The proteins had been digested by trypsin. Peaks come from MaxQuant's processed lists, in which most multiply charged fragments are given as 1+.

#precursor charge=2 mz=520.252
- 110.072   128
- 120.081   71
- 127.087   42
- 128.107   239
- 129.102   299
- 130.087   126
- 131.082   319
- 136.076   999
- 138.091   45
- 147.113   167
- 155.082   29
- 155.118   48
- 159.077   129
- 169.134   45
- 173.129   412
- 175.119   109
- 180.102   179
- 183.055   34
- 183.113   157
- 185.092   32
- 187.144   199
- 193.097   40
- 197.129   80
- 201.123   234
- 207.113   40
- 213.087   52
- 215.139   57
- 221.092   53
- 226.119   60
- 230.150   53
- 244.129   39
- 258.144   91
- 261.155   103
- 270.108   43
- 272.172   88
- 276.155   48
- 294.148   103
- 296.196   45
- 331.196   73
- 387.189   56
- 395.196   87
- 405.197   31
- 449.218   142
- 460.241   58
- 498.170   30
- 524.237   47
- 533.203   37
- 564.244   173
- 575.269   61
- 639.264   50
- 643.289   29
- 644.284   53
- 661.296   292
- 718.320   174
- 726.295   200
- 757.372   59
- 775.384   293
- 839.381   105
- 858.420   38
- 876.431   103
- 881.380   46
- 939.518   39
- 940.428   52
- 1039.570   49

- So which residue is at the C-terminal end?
  It is lysine (K).

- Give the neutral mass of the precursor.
  1038.489 Da = 2 × (m/z − 1.00728).

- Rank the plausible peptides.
  VTLSDETM[Oxidation]K
Confidence: 99%

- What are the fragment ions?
  y1 at 147.113; y2 at 294.148; y3 at 395.196; y4 at 524.237; y5 at 639.264; y6 at 726.295; y7 at 839.381; y8 at 940.428; b2 at 201.123; y1-H2O at 129.102; y1-NH3 at 130.087; y2-CH4SO at 230.150; y3-CH4SO at 331.196; y4-CH4SO at 460.241; y5-CH4SO at 575.269; y7-CH4SO at 775.384; y8-CH4SO at 876.431; b2-H2O at 183.113; b3-H2O at 296.196; a2 at 173.129